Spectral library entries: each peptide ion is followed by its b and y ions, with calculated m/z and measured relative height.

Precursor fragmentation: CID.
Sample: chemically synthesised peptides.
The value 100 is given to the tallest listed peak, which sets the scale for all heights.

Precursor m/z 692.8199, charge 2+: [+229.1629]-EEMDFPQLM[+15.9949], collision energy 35
279.1373	12	y2
359.2128	1	b1
488.2554	1	b2
504.2487	82	y4
619.2959	7	b3
651.3171	13	y5
734.3228	8	b4
766.3440	1	y6
881.3912	100	b5
978.4440	2	b6
1106.5026	28	b7
1219.5867	24	b8

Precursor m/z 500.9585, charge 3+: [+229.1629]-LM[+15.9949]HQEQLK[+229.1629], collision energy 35
309.2128	3	y3++
314.1779	9	b3++
343.2543	3	b1
373.7341	4	y4++
376.2757	76	y1
378.2072	100	b4++
437.7634	12	y5++
442.7285	79	b5++
489.3598	84	y2
490.2897	26	b2
506.7578	31	b6++
563.2999	46	b7++
579.8105	1	y7++
617.4184	56	y3
627.3486	58	b3
746.4610	41	y4
755.4072	10	b4
874.5195	3	y5
884.4498	3	b5

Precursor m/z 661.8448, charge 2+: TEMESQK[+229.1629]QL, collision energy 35
231.0975	6	b2
260.1605	5	y2
362.1380	4	b3
416.7581	2	y5++
481.2794	7	y6++
491.1806	9	b4
532.2682	24	b7++
546.7997	43	y7++
578.2126	14	b5
596.2975	100	b8++
617.4184	35	y3
706.2712	7	b6
745.4769	10	y4
832.5090	23	y5
961.5516	9	y6
1063.5292	26	b7
1092.5920	4	y7

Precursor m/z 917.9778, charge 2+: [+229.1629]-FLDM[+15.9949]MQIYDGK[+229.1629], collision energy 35
376.2757	4	y1
377.2386	13	b1
433.2972	100	y2
490.3227	10	b2
548.3242	10	y3
605.3496	84	b3
711.3875	25	y4
729.8621	1	y10++
752.3850	4	b4
824.4716	14	y5
883.4255	5	b5
952.5301	8	y6
1011.4841	9	b6
1083.5706	9	y7
1124.5681	11	b7
1230.6060	29	y8
1287.6315	5	b8
1345.6329	6	y9
1402.6584	43	b9
1458.7170	5	y10
1459.6799	4	b10

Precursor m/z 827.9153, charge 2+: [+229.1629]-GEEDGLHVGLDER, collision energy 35
287.1917	4	b1
304.1616	43	y2
416.2343	7	b2
419.1885	1	y3
484.2378	6	b7++
533.7720	2	b8++
545.2769	9	b3
555.7805	1	y10++
562.2827	7	b9++
589.2940	8	y5
618.8247	3	b10++
620.3018	2	y11++
660.3038	100	b4
676.3382	6	b11++
684.8231	1	y12++
688.3624	7	y6
717.3253	11	b5
740.8595	8	b12++
830.4093	5	b6
938.5054	5	y8
967.4683	19	b7
995.5269	86	y9
1066.5366	12	b8
1110.5538	9	y10
1123.5581	2	b9
1236.6422	5	b10
1239.5964	6	y11
1351.6691	64	b11
1368.6390	1	y12
1480.7117	7	b12

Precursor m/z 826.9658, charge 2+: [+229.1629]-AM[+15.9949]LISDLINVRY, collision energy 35
301.2073	6	b1
338.1823	3	y2
437.2507	3	y3
448.2427	4	b2
551.2936	6	y4
561.3268	6	b3
664.3777	4	y5
674.4108	9	b4
736.4288	20	b11++
761.4429	3	b5
777.4617	100	y6
876.4698	54	b6
892.4887	6	y7
979.5208	20	y8
989.5539	9	b7
1092.6047	14	y9
1102.6379	8	b8
1205.6888	9	y10
1216.6809	4	b9
1315.7493	3	b10
1352.7242	4	y11

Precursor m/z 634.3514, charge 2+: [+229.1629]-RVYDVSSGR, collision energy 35
382.2186	7	b4++
386.2713	6	b1
406.2045	2	y4
431.7528	2	b5++
475.2689	2	b6++
485.3397	1	b2
505.2729	100	y5
518.7849	4	b7++
547.2956	6	b8++
620.2998	4	y6
648.4031	2	b3
763.4300	92	b4
783.3632	2	y7
862.4984	2	b5
882.4316	11	y8
949.5305	1	b6
1093.5840	7	b8

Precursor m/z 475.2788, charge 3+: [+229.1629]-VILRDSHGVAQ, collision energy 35
147.0764	6	y1
218.1135	11	y2
356.2576	1	b4++
374.2034	1	y4
413.7710	6	b5++
511.2623	1	y5
525.8165	12	b7++
554.3273	13	b8++
555.4067	12	b3
598.2944	1	y6
603.8615	100	b9++
639.3800	82	b10++